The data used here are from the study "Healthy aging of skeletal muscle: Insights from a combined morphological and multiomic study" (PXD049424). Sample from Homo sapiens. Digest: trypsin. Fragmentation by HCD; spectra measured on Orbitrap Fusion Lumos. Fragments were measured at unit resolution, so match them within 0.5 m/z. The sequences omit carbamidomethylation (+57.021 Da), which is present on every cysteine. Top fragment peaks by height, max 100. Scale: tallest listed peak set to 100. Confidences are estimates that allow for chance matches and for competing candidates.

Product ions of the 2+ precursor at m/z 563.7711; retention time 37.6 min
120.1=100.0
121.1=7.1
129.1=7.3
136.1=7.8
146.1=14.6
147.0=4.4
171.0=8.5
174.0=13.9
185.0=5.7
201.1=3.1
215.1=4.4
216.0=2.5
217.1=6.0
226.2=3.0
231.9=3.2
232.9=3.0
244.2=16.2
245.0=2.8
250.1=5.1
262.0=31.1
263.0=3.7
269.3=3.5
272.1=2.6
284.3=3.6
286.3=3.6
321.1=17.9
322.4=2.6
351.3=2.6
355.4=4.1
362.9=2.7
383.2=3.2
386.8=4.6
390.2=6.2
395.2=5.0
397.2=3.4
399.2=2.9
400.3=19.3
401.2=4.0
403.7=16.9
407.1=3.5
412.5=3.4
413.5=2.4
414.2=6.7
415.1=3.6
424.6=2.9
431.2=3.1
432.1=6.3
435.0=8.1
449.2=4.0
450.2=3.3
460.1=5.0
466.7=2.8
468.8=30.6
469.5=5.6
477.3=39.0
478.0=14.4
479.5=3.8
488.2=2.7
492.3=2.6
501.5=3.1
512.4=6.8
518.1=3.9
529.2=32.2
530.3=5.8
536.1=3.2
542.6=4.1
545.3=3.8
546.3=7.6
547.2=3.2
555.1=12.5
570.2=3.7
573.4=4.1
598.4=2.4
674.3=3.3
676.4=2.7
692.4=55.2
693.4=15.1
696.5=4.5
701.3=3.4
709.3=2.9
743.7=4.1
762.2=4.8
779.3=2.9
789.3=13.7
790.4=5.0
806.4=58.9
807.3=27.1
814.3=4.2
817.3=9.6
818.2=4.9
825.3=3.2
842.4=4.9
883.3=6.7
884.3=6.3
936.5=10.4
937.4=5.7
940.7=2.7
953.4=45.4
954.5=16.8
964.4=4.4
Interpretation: [Acetyl]-MFNYERPK 0.99
Mods: acetylation on the N-terminus
Theoretical neutral mass: 1125.5277 Da
Share of listed intensity explained: 60%
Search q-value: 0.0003
Species: Homo sapiens
Neutral mass: 1125.528 Da
Order not fixed by the main ion series: P7-K8
Identified fragments:
| m/z | ion |
|---|---|
| 244.2 | y2 |
| 400.3 | y3 |
| 529.2 | y4 |
| 692.4 | y5 |
| 806.4 | y6 |
| 403.7 | y6^2 |
| 953.4 | y7 |
| 477.3 | y7^2 |
| 174.0 | b1 |
| 321.1 | b2 |
| 435.0 | b3 |
| 883.3 | b6 |
| 226.2 | y2-H2O |
| 674.3 | y5-H2O |
| 789.3 | y6-NH3 |
| 936.5 | y7-NH3 |
| 709.3 | b5-H2O |
| 146.1 | a1 |
| 407.1 | a3 |
| 120.1 | imm F |
| 136.1 | imm Y |
| 401.2 | y3+i |
| 530.3 | y4+i |
| 693.4 | y5+i |
| 790.4 | y6-NH3+i |
| 807.3 | y6+i |
| 937.4 | y7-NH3+i |
| 954.5 | y7+i |